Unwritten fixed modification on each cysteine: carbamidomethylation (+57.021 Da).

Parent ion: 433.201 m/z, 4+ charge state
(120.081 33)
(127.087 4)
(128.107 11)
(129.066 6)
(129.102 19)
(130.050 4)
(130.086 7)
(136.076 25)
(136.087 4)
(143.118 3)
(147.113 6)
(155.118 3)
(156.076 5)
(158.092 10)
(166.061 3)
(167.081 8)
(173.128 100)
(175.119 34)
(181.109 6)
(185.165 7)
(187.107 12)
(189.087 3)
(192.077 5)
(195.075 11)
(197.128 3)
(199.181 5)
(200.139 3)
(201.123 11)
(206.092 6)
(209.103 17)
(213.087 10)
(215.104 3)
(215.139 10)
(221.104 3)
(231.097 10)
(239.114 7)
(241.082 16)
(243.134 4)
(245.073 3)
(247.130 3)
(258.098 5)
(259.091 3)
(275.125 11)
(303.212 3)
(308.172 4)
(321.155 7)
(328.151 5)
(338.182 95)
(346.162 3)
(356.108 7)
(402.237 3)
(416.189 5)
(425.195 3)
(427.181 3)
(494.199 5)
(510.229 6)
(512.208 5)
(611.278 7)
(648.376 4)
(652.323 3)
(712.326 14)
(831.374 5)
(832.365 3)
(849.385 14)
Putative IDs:
  SLEEDVAHHTTGDYR [75%]
  SIEEDVAHHTTGDYR [25%]
The sequence fits with Ile and with Leu.
Marked peaks (best match): a2 = 173.128; y2 = 338.182; y1 = 175.119; Y immonium = 136.076; internal-AH = 209.103; internal-EE-H2O = 241.082; y7 = 849.385; y6 = 712.326; internal-DV-CO = 187.107; internal-HH = 275.125; b2 = 201.123; internal-EE-CO = 231.097; internal-LE-CO = 215.139; y1-NH3 = 158.092; y2-NH3 = 321.155; internal-HT = 239.114; y5 = 611.278; internal-AH-CO = 181.109; y4 = 510.229; y7-H2O^2 = 416.189; y7-H2O = 831.374; internal-VAH = 308.172; internal-LE = 243.134; y7^2 = 425.195; internal-AHH = 346.162; internal-HH-CO = 247.130; internal-HT-H2O = 221.104; y7-NH3 = 832.365; internal-EE = 259.091; internal-DV = 215.104

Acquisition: The digesting enzyme was trypsin. Precursors were fragmented using HCD.